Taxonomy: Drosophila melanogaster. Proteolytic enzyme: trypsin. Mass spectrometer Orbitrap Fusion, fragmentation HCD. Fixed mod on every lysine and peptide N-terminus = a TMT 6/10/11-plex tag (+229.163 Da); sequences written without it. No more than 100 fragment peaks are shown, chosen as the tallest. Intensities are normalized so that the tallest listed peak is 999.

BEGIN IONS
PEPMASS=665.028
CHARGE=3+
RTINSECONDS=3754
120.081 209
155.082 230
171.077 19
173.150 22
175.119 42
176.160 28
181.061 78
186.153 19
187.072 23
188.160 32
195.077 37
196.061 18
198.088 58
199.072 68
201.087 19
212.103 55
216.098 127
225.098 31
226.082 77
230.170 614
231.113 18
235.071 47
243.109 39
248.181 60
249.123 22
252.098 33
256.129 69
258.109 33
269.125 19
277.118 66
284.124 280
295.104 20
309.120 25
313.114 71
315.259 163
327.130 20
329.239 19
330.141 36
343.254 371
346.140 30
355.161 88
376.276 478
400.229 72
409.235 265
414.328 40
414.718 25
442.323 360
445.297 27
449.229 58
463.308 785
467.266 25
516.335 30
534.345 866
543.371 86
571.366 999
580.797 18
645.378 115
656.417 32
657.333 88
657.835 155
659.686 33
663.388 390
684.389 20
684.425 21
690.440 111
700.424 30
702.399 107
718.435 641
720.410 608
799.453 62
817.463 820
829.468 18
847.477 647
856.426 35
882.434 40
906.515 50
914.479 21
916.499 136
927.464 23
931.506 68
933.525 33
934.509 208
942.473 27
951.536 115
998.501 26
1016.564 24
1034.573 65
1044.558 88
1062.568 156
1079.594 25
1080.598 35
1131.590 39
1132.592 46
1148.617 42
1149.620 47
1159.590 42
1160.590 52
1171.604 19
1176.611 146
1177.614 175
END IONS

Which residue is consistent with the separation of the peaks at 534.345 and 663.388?
The observed gap, 129.043, agrees with the residue mass of glutamate (E), 129.043.

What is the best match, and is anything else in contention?
1. IVEFESQNPGEASK, probability 99%

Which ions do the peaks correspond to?
376.276 y1; 463.308 y2; 534.345 y3; 663.388 y4; 720.410 y5; 817.463 y6; 409.235 y6^2; 931.506 y7; 343.254 b1; 442.323 b2; 571.366 b3; 718.435 b4; 847.477 b5; 934.509 b6; 1062.568 b7; 1176.611 b8; 445.297 y2-18; 516.335 y3-18; 645.378 y4-18; 702.399 y5-18; 799.453 y6-18; 400.229 y6-18^2; 914.479 y7-17; 700.424 b4-18; 829.468 b5-18; 916.499 b6-18; 1044.558 b7-18; 1159.590 b8-17; 315.259 a1; 414.328 a2; 543.371 a3; 690.440 a4; 906.515 a6; 1034.573 a7; 1148.617 a8; 155.082 PG internal; 187.072 GE internal; 198.088 SQ-18 internal; 201.087 EA internal; 212.103 NP internal; 216.098 SQ internal; 243.109 QN internal; 249.123 EF-28 internal; 258.109 GEA internal; 269.125 NPG internal; 277.118 EF internal; 284.124 PGE internal; 330.141 SQN internal; 355.161 PGEA internal; 120.081 imm. F; 230.170 intact tag; 1149.620 a8 M+1; 1160.590 b8-17 M+1; 1177.614 b8 M+1

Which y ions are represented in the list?
y1, y2, y3, y4, y5, y6 and y7.

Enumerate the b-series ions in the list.
b1, b2, b3, b4, b5, b6, b7 and b8.